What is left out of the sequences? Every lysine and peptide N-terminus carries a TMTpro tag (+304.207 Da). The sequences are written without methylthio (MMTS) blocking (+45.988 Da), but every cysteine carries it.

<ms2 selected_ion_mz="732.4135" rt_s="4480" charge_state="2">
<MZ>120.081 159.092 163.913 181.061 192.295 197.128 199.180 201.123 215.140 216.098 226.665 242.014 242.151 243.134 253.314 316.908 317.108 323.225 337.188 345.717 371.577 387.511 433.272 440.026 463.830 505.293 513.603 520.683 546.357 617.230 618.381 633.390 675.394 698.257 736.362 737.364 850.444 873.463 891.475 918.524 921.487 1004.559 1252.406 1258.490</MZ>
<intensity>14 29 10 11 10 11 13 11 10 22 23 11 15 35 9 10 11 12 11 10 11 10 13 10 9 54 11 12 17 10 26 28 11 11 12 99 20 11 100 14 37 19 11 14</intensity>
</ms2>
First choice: AELGTDLLSQL
Reliability: 0.99
Other contenders: none found
Monoisotopic mass: 1462.8204 Da
Mass error: -5.4 ppm
Explained intensity: 32%
Bonds covered: 5 of 10
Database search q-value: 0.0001
Protein match: Structural maintenance of chromosomes protein 3 (SMC3, Q9UQE7)
Peptide ends: one end was not made by the enzyme
Matched peaks: 505.293: b2 +AE; 618.381: b3 +L; 675.394: b4 +G; 891.475: b6 +TD; 1004.559: b7 +L; 242.151: y2-H2O; 243.134: y2-NH3; 873.463: b6-H2O

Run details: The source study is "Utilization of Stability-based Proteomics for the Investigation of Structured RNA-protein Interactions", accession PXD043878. Sample organism: Homo sapiens. Sample conditions: strain: LNCaP; material: nuclear lysate. Cleaved with trypsin. Fragmentation: HCD; instrument: Orbitrap Exploris 480.